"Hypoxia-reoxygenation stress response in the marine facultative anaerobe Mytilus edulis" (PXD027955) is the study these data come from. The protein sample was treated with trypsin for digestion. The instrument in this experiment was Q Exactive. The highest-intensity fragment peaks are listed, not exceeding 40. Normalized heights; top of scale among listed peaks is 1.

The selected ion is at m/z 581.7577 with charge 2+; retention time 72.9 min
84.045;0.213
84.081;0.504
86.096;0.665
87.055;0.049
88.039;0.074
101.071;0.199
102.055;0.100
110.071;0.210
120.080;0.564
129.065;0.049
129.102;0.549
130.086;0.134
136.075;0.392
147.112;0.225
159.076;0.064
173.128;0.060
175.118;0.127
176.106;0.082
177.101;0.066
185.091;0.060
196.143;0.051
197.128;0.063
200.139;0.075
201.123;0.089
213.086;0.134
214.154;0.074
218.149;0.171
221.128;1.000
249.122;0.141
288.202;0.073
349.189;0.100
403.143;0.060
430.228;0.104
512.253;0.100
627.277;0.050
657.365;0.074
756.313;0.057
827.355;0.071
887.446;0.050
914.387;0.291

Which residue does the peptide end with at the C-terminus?
Lysine (K)

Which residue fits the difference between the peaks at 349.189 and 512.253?
A gap of 163.064 fits tyrosine (Y), residue mass 163.063.

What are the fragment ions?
{"imm E-H2O": 84.05, "imm K-NH3": 84.08, "imm D": 88.04, "imm E": 102.06, "imm F": 120.08, "y1-H2O": 129.10, "y1-NH3": 130.09, "imm Y": 136.08, "y1": 147.11, "SA internal": 159.08, "y2-H2O": 200.14, "y2-NH3": 201.12, "y2": 218.15, "a2": 221.13, "b2": 249.12, "y3": 349.19, "SAED internal": 403.14, "y4": 512.25, "y5": 627.28, "y6": 756.31, "y7": 827.36, "y8": 914.39}

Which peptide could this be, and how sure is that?
TFSAEDYMAK [near certain, 99%]